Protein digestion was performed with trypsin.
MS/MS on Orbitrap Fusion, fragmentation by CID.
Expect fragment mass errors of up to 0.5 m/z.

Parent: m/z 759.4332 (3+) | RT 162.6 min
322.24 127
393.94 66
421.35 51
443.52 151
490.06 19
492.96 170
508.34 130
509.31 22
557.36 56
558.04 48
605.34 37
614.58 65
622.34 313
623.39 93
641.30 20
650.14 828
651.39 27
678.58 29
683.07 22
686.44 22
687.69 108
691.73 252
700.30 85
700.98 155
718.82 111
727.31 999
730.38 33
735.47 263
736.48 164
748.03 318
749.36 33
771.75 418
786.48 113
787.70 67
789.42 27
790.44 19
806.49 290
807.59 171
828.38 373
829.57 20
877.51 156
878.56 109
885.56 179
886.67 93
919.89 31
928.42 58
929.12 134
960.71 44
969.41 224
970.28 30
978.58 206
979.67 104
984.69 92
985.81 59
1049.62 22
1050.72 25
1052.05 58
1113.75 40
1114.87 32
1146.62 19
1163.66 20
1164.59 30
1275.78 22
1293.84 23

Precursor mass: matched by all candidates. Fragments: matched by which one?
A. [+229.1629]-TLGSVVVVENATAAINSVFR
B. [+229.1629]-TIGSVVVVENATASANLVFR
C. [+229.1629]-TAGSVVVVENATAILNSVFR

Option A.

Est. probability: 0.99
Peak labels: y2 322.24, y3 421.35, b7(2+) 443.52, b8(2+) 492.96, y4 508.34, y4 13C 509.31, b10(2+) 614.58, y5 622.34, y5 13C 623.39, b11(2+) 650.14, b12-H2O(2+) 691.73, b12(2+) 700.30, b13-H2O(2+) 727.31, y6 735.47, y6 13C 736.48, b14(2+) 771.75, b6 or y15-H2O(2+) 786.48, y7-NH3 789.42, y7 806.49, y7 13C 807.59, b15(2+) 828.38, y8 877.51, y8 13C 878.56, b7 885.56, b7 13C 886.67, y9 978.58, y9 13C 979.67, b8 984.69, b8 13C 985.81, y10 1049.62, b9 1113.75, b9 13C 1114.87, y11 1163.66